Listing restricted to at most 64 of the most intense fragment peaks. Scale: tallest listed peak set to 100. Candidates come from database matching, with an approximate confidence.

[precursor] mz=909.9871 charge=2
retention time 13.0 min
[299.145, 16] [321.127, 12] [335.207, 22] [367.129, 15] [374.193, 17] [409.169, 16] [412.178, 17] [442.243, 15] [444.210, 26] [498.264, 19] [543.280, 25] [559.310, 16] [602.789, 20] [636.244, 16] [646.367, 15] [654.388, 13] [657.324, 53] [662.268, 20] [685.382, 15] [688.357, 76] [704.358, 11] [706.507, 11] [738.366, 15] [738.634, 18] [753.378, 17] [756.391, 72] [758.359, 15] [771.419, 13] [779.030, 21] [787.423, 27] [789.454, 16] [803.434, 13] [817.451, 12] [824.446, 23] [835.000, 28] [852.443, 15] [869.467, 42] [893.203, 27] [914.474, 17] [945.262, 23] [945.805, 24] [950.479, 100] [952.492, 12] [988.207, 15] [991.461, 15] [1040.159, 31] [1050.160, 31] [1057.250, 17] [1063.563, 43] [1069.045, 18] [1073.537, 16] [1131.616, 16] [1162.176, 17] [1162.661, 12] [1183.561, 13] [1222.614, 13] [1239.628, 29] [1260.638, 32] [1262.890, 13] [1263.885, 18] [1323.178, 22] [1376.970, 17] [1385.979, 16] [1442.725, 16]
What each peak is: 559.310 is y5; 688.357 is y6; 787.423 is y7; 950.479 is y8; 1063.563 is y9; 444.210 is b4; 543.280 is b5; 657.324 is b6; 756.391 is b7; 869.467 is b8; 1131.616 is b10; 1260.638 is b11; 738.366 is b7-18; 852.443 is b8-17
Hits:
1. SQIDVNVIYVEPDTVK - firm
Formula: C81H131N19O28; Calculated mass: 1817.9411 Da; Matched intensity: 39%; Backbone bonds with an ion: 8 of 15; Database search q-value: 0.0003; From protein: 40S ribosomal protein S17, putative (PBK173_000483600, A0A0Z0B8Y4); Neutral mass: 1817.960 Da

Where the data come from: The biological material was derived from Plasmodium berghei. The study asks which proteins interact with the transcriptional repressor PbAP2-TR and the putative chromatin remodeler PbMORC in asexual blood-stage Plasmodium berghei. GFP-tagged PbAP2-TR and PbMORC parasites, with pbap2-g disrupted, were collected from infected mouse blood at 12 h post infection (trophozoite stage) and subjected to RIME with an anti-GFP antibody. Wild-type parasites served as the control. Sample conditions: material: parasites from infected mouse whole blood; time: 12 h post infection (trophozoite stage); extract: anti-GFP chromatin immunoprecipitation (RIME). The proteins underwent trypsin digestion.